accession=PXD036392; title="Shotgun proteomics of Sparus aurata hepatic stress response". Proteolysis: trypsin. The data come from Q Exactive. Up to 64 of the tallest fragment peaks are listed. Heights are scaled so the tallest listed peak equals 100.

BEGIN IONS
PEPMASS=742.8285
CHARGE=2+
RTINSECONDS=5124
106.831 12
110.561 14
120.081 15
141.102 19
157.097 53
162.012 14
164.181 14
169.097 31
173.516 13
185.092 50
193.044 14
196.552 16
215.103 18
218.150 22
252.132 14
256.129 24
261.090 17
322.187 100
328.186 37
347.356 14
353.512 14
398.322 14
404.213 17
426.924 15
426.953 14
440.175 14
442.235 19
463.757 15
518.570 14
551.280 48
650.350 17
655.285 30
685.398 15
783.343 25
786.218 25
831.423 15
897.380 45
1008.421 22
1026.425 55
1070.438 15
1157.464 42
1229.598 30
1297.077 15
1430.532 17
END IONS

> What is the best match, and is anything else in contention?
#1 VDIMENQSMDFR	high, 99%

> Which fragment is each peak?
y2: 322.19
y8: 1026.43
y7: 897.38
y9: 1157.46
b3: 328.19
y5: 655.29
y6: 783.34
y8-H2O: 1008.42
b2: 215.10
immonium F: 120.08
Probable co-eluting peptide: SPASDTYIVFGEAK (2+, m/z 742.87): b2 185.09, y2 218.15, b3 256.13, y4 404.21, y5 551.28, y6 650.35, y11 1229.60